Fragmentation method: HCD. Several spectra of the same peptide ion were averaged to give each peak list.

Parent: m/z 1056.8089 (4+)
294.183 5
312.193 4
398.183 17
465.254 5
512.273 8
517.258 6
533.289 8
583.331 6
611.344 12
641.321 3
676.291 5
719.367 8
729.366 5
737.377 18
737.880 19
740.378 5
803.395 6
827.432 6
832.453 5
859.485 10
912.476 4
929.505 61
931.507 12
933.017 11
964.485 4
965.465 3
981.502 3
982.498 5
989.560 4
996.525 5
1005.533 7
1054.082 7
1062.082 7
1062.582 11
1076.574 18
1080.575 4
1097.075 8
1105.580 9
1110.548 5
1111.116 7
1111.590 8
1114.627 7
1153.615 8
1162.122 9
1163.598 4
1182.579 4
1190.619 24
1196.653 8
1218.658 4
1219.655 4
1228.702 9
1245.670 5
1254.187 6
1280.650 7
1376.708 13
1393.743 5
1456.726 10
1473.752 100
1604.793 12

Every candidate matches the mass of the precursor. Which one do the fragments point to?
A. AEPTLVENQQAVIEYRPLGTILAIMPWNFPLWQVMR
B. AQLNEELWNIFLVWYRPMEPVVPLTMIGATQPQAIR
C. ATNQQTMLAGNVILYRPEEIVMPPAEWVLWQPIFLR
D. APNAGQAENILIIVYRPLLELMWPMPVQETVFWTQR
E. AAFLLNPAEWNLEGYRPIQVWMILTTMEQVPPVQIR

AEPTLVENQQAVIEYRPLGTILAIMPWNFPLWQVMR, candidate A. Ion matches (b and y): 21 for A, 0 for B, 0 for C, 1 for D and 2 for E.

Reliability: near certain, 99%
Peak assignments:
294.18	internal PTL-H2O
312.19	internal PTL
398.18	internal PWN
465.25	y7++
512.27	b5
533.29	y4
611.34	b6
719.37	y5
737.38	y11++
737.88	y11++ iso1
740.38	b7
832.45	y6
912.48	y7-NH3
929.51	y7
964.49	b9-H2O
965.47	b9-NH3
1076.57	y8
1097.08	b20-NH3++
1105.58	b20++
1110.55	b10
1153.62	b21-NH3++
1162.12	b21++
1190.62	y9
1218.66	b22++
1245.67	b23-NH3++
1254.19	b23++
1280.65	b12
1376.71	y10
1393.74	b13
1456.73	y11-NH3
1473.75	y11
1604.79	y12